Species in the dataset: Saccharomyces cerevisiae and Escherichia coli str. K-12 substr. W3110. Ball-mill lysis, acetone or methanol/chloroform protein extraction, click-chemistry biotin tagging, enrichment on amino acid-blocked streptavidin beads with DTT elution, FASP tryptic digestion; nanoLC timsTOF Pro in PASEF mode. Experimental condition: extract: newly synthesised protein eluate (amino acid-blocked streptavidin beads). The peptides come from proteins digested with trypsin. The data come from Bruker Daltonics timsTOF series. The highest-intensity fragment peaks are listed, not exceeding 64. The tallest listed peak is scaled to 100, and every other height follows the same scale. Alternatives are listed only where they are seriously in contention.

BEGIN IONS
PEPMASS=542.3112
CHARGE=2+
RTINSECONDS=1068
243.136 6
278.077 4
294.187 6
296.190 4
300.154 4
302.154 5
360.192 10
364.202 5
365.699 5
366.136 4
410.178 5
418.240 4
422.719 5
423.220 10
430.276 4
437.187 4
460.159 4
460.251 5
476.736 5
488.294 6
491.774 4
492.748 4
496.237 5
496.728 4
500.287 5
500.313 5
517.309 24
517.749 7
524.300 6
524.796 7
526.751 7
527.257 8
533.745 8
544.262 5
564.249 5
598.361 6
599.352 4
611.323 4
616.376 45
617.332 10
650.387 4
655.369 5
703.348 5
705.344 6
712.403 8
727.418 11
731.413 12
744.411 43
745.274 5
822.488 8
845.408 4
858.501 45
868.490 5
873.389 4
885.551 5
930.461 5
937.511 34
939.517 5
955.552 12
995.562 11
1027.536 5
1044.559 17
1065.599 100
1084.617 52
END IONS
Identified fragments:
y3 +RDK 418.24
y4 +V 517.31
y5 +V 616.38
y7 +LE 858.50
y8 +P 955.55
b7 822.49
b8 +D 937.51
y4-17 500.29
y5-18 598.36
y5-17 599.35
y6-18 727.42
b8-18(2+) 460.25
Sequences that fit:
1) QPLEVVRDK, 99%
Theoretical neutral mass: 1082.6084 Da | Mass error: -0.5 ppm | From protein: Glutamate--tRNA ligase (gltX, Q8XBN2) | Position in protein: 386-394 | Taxon: Escherichia coli | Neutral mass: 1082.608 Da | Residues the ladder does not order: L3-E4